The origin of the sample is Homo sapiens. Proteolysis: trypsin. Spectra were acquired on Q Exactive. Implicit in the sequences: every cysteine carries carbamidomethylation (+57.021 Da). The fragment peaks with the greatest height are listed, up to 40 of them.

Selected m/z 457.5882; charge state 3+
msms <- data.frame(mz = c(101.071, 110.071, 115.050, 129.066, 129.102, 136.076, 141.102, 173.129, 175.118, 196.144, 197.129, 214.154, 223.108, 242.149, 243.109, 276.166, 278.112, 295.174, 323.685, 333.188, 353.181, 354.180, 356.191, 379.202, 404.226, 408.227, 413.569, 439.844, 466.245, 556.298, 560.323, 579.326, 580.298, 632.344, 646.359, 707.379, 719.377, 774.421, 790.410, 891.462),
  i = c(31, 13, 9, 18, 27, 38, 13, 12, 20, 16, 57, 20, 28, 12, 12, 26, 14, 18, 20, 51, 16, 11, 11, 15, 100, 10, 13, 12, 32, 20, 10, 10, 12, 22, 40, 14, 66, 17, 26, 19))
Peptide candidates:
* QIQNLQK(gg)AGTR	secure
PTMs: a diglycine remnant of ubiquitin on K7 | Elemental formula: C56H99N21O19 | Error: +0.1 ppm | Backbone bonds with an ion: 7 of 10 | Species: Homo sapiens | Residues whose order the peaks leave open: Q1-I2, Q3-L5
Assignments: 101.07: a1, 129.07: internal AG, 175.12: y1, 214.15: a2, 242.15: b2, 243.11: internal QN, 276.17: y2, 323.69: y5^2, 333.19: y3, 353.18: b3-17, 356.19: internal IQN, 379.20: y6-17^2, 404.23: y4, 466.25: b4-18, 556.30: y9-18^2, 579.33: b5-18, 646.36: y5, 707.38: b6-18, 774.42: y6